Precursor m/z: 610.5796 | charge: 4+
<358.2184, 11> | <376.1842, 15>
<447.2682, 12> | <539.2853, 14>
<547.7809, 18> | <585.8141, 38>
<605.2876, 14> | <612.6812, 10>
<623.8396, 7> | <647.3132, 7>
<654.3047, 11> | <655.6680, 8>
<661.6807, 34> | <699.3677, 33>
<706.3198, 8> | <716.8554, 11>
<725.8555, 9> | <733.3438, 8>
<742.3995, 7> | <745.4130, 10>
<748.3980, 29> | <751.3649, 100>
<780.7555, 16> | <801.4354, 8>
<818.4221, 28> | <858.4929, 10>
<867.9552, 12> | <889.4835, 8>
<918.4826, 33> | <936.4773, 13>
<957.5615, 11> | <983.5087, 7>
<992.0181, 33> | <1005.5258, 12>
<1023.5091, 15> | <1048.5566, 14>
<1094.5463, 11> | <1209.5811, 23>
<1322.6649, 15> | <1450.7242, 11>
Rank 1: VPFLFTVK(cam)QLDASGKPDSFTGK
Confidence: probable
Mods: carbamidomethylation on K8; Chemical formula: C113H175N27O33; Precursor mass error: +1.9 ppm; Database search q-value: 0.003; Protein's organism: Arabidopsis thaliana; Observed mass: 2438.289 Da
Peak labels: y7 at 751.36; y21++++ at 585.81; y18+++ at 661.68; y19+++ at 699.37; y17++ at 918.48; y18++ at 992.02; y20+++ at 748.40; y15++ at 818.42; y12 at 1209.58; y11++ at 547.78; y21+++ at 780.76; y7++ at 376.18; y13 at 1322.66; y10 at 1023.51; y12++ at 605.29; y19++ at 1048.56; y5 at 539.29; y9 at 936.48; y16++ at 867.96; y11 at 1094.55; y14-H2O++ at 716.86; y6 at 654.30; y14 at 1450.72; y14++ at 725.86; y7-H2O at 733.34; y18-NH3++ at 983.51

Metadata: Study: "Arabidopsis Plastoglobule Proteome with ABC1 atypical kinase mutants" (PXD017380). The sample analysed here came from Arabidopsis thaliana. Conditions of this sample: strain: Col-0; time: 2.5 weeks growth; medium: soil, 16 hour photoperiod. The protease here was trypsin. The instrument used was Q Exactive.